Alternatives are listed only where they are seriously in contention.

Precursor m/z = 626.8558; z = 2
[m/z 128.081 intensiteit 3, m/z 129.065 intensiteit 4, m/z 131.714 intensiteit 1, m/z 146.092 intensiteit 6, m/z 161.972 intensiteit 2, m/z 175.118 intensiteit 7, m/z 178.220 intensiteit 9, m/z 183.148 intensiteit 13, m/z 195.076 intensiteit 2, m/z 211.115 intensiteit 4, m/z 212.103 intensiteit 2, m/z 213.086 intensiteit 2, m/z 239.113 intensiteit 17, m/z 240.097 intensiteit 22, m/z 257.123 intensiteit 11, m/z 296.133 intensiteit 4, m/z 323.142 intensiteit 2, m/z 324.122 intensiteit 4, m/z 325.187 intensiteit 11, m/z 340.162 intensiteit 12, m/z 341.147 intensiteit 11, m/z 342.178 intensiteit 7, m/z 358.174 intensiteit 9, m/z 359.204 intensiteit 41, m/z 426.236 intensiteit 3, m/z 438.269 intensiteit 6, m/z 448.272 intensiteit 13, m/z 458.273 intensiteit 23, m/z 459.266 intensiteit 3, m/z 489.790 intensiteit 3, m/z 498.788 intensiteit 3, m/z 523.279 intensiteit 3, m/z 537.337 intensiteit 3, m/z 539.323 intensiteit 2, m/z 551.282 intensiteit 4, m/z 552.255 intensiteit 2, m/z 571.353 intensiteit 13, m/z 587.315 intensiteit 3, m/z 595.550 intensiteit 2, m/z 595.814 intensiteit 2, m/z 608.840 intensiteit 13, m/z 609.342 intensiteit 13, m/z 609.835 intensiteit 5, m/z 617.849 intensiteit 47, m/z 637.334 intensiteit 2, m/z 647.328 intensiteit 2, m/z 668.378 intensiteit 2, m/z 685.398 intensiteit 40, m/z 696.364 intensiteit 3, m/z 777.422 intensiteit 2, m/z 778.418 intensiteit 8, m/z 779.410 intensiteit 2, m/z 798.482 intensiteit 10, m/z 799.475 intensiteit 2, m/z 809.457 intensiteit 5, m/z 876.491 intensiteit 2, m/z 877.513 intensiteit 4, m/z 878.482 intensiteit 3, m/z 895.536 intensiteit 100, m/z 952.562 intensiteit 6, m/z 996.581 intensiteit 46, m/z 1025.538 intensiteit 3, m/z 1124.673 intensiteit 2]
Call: QQTPINIVPSR
Reliability: 0.99
Could also be: none close
Modified residues: none; Molecular formula: C54H93N17O17; Precursor mass error: +2.8 ppm; Explained intensity: 78%; Bonds covered: 8 of 10; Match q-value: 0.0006; Protein match: carbonic anhydrase (A0A075WWF4); Measured neutral mass: 1251.697 Da; Residues the ladder does not order: P9-S10
Matched peaks:
175.118: y1
359.204: y3
458.273: y4
571.353: y5
685.398: y6
798.482: y7
895.536: y8
448.272: y8^2
996.581: y9
498.788: y9^2
257.123: b2
358.174: b3
342.178: y3-NH3
668.378: y6-NH3
877.513: y8-H2O
489.790: y9-H2O^2
239.113: b2-H2O
240.097: b2-NH3
340.162: b3-H2O
341.147: b3-NH3
551.282: b5-NH3
777.422: b7-H2O
778.418: b7-NH3
876.491: b8-H2O
617.849: prec-H2O^2
325.187: internal PIN
426.236: internal TPIN
438.269: internal PINI
537.337: internal PINIV

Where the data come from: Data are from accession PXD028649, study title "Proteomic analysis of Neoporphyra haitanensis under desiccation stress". Species sampled: Pyropia haitanensis. Sample details: material: thalli; treatment: hydrated (control). The protease here was trypsin. MS/MS on Orbitrap Fusion Lumos, fragmentation by HCD.